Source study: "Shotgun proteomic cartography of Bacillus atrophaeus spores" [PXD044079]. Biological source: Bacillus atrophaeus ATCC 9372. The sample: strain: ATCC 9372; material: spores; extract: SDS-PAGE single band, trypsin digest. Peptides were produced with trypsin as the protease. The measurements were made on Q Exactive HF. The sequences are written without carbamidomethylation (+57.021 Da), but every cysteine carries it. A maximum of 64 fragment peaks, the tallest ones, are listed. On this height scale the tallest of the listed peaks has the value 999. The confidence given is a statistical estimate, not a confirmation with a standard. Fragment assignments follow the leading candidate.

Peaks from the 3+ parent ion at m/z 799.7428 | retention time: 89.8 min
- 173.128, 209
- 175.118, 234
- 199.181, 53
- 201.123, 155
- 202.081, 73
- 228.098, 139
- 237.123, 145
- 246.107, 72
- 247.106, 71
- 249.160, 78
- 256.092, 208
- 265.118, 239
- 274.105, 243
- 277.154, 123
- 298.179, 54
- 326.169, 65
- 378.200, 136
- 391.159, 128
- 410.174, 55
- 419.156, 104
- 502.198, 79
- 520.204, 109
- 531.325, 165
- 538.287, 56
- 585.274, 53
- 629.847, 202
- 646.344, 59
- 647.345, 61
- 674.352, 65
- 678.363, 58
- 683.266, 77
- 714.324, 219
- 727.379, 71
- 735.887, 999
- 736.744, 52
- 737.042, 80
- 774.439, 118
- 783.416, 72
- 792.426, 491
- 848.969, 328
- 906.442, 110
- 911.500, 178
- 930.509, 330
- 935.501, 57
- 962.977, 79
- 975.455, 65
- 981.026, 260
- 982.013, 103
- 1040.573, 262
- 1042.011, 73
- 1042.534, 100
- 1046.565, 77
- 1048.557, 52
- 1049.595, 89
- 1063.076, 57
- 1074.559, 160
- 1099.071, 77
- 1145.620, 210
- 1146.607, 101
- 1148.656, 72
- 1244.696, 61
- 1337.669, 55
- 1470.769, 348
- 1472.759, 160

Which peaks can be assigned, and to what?
175.118 -> y(1), 531.325 -> y(4), 646.344 -> y(5), 774.439 -> y(6), 911.500 -> y(7), 1074.559 -> y(8), 1145.620 -> y(9), 629.847 -> y(10)²⁺, 1470.769 -> y(12), 735.887 -> y(12)²⁺, 792.426 -> y(13)²⁺, 848.969 -> y(14)²⁺, 930.509 -> y(15)²⁺, 981.026 -> y(16)²⁺, 274.105 -> b(3), 678.363 -> y(11)-H2O²⁺, 727.379 -> y(12)-NH3²⁺, 783.416 -> y(13)-H2O²⁺, 256.092 -> b(3)-H2O, 419.156 -> b(4)-H2O, 520.204 -> b(5)-H2O, 683.266 -> b(6)-H2O, 246.107 -> a(3), 237.123 -> int. TY-CO, 247.106 -> int. TY-H2O, 249.160 -> int. YL-CO, 265.118 -> int. TY, 277.154 -> int. YL, 326.169 -> int. LPD, 378.200 -> int. TYL

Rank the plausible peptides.
1. DGTYTYLLPDIAYHKDKLDR (very high)

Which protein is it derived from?
Arginine--tRNA ligase (argS, A0ABN3ZG68), residues 311 to 330.

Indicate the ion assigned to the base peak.
m/z: 735.887 | Ion: y(12)²⁺ | Description: the last 12 residues (PDIAYHKDKLDR), charge 2+

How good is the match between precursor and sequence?
We calculate m/z 799.7410, so the error is +2.2 ppm.

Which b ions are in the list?
b3.